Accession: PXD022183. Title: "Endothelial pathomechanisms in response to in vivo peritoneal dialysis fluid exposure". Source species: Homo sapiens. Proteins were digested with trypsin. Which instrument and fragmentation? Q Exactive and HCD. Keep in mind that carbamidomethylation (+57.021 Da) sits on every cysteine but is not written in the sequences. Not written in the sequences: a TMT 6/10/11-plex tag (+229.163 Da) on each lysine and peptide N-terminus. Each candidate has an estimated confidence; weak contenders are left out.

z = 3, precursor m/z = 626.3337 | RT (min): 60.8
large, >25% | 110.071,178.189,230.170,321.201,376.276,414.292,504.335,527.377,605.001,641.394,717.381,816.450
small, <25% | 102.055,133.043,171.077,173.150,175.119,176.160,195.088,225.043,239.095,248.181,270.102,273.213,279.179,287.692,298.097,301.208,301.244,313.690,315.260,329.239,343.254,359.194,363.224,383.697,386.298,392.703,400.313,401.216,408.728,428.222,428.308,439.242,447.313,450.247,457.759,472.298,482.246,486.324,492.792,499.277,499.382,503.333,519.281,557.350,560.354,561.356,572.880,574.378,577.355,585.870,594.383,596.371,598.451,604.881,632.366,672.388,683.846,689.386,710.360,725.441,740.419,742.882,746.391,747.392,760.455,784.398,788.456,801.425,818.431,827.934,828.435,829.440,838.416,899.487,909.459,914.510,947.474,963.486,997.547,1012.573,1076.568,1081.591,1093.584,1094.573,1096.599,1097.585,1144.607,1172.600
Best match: VVECVM(ox)LCHGAK
Match probability: 0.99
Modifications: oxidation on M6
Chemical formula: C74[13C]8H139N19[15N]2O22S3
Precursor error: +1.0 ppm
Explained intensity: 55%
Backbone bonds with an ion: 11 of 11
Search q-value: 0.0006
Order not fixed by the main ion series: none
Assignments:
  504.335 y3
  230.170 intact tag
  717.381 b4
  816.450 b5
  641.394 y4
  110.071 imm(H)
  605.001 prec-CH4SO^3+
  376.276 y1
  321.201 y4^2+
  557.350 b3
  899.487 b6-CH4SO
  447.313 y2
  801.425 y5
  133.043 imm(C(cam))
  329.239 b1
  963.486 b6
  788.456 a5
  428.308 b2
  1012.573 b7-CH4SO
  914.510 y6
  401.216 y5^2+
  689.386 a4
  997.547 y7-CH4SO
  1172.600 b8-CH4SO
  301.244 a1
  1076.568 b7
  392.703 y5-NH3^2+
  457.759 y6^2+
  784.398 y5-NH3
  486.324 y3-H2O
  400.313 a2
  102.055 imm(E)